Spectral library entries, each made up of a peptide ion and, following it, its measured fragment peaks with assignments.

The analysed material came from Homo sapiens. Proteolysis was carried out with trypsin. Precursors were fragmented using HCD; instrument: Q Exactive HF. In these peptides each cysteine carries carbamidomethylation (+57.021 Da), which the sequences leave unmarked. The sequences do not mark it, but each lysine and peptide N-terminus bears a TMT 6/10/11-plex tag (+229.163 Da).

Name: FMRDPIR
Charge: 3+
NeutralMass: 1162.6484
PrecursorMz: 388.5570
    Masse 110.072 Int. 109
    Masse 112.087 Int. 225 immonium R-NH3
    Masse 115.087 Int. 198
    Masse 116.071 Int. 168
    Masse 120.081 Int. 409 immonium F
    Masse 136.076 Int. 41
    Masse 140.082 Int. 48
    Masse 156.113 Int. 68
    Masse 157.108 Int. 67 y_1-H2O+
    Masse 158.092 Int. 176 y_1-NH3+
    Masse 173.150 Int. 46
    Masse 175.119 Int. 963 y_1+
    Masse 176.160 Int. 40
    Masse 183.149 Int. 319 PI-CO internal
    Masse 186.153 Int. 42
    Masse 193.131 Int. 52 y_3++
    Masse 195.125 Int. 40
    Masse 198.124 Int. 59
    Masse 203.118 Int. 40
    Masse 211.144 Int. 106 PI internal
    Masse 230.170 Int. 697 whole tag
    Masse 230.176 Int. 74
    Masse 233.127 Int. 83
    Masse 247.197 Int. 38
    Masse 255.109 Int. 46
    Masse 255.145 Int. 42
    Masse 271.122 Int. 70
    Masse 271.176 Int. 103 y_2-NH3+
    Masse 288.203 Int. 135 y_2+
    Masse 298.187 Int. 68
    Masse 315.259 Int. 49
    Masse 318.696 Int. 50
    Masse 332.694 Int. 174 b_3++
    Masse 341.699 Int. 42
    Masse 343.254 Int. 74
    Masse 349.244 Int. 183 a_1+
    Masse 354.215 Int. 327
    Masse 358.691 Int. 57
    Masse 360.281 Int. 89
    Masse 367.229 Int. 172
    Masse 367.245 Int. 75 y_3-H2O+
    Masse 373.220 Int. 50
    Masse 377.239 Int. 488 b_1+
    Masse 385.256 Int. 999 y_3+
    Masse 390.207 Int. 356 b_4++
    Masse 403.176 Int. 39 MRD internal
    Masse 420.281 Int. 123
    Masse 438.733 Int. 57 b_5++
    Masse 447.247 Int. 38
    Masse 470.272 Int. 72
    Masse 480.284 Int. 74 a_2+
    Masse 480.314 Int. 101
    Masse 481.278 Int. 67
    Masse 500.283 Int. 57 y_4+
    Masse 508.279 Int. 213 b_2+
    Masse 510.263 Int. 48
    Masse 525.306 Int. 180
    Masse 550.244 Int. 43
    Masse 553.305 Int. 68
    Masse 622.282 Int. 52
    Masse 625.289 Int. 58
    Masse 647.353 Int. 59 b_3-NH3+
    Masse 762.380 Int. 89 b_4-NH3+
    Masse 770.398 Int. 72 y_6-NH3+
Conf.: 99%